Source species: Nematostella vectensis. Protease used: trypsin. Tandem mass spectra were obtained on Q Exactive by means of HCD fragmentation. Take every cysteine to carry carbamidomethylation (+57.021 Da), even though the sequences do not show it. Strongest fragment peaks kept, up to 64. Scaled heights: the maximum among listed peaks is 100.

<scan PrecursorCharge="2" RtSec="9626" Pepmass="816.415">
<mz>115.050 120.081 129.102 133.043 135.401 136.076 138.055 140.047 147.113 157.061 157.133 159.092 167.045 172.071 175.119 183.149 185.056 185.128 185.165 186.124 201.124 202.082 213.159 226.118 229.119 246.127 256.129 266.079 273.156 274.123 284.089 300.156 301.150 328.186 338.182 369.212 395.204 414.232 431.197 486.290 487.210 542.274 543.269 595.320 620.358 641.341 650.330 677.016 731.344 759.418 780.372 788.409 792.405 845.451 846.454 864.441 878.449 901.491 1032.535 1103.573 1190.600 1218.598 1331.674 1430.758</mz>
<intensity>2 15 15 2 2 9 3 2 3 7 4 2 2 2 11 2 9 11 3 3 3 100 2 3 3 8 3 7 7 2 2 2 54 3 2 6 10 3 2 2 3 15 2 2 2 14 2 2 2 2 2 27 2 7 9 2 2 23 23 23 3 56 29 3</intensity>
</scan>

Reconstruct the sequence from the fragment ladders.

Precursor neutral mass is 1630.815 Da (m/z 816.415, charge state 2+).

y ions, from the C-terminus, starting at water plus a proton (19.018):
y1 175.119: +156.101 = R
y2 338.182: +163.063 = Y
y3 395.204: +57.022 = G
y4 542.274: +147.070 = F
y5 641.341: +99.067 = V
y6 788.409: +147.068 = F
y7 901.491: +113.082 = L/I
y8 1032.535: +131.044 = M
y9 1103.573: +71.038 = A
y10 1218.598: +115.025 = D
y11 1331.674: +113.076 = L/I
y12 1430.758: +99.084 = V
From the final y ion to the whole peptide (MH+): 201.06 = possibly N + S (order not shown)

b series | from N-terminus | start H+ (1.007):
b2 202.082: +201.075 = possibly N + S (order not shown)
b3 301.150: +99.068 = V
b4 414.232: +113.082 = L/I
b ion 731.344: +317.112 = possibly M + W (order not shown)

Sequence with mass gaps: <201.075>VLDAMLFVFGYR. Any L could be I.

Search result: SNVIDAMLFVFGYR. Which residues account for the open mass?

Gap 201.075 -> SN (201.075)
Total: 1630.818 Da calculated, 1630.815 Da from the precursor.

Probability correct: 99%
Assignments: 120.081 [Imm-F]; 136.076 [Imm-Y]; 175.119 [y(1)]; 185.056 [b(2)-NH3]; 185.165 [VI-CO internal]; 201.124 [ID-CO internal]; 202.082 [b(2)]; 213.159 [VI internal]; 229.119 [ID internal]; 273.156 [a(3)]; 300.156 [IDA internal]; 301.150 [b(3)]; 328.186 [VID internal]; 338.182 [y(2)]; 395.204 [y(3)]; 414.232 [b(4)]; 431.197 [IDAM internal]; 542.274 [y(4)]; 641.341 [y(5)]; 731.344 [b(7)]; 788.409 [y(6)]; 901.491 [y(7)]; 1032.535 [y(8)]; 1103.573 [y(9)]; 1218.598 [y(10)]; 1331.674 [y(11)]; 1430.758 [y(12)]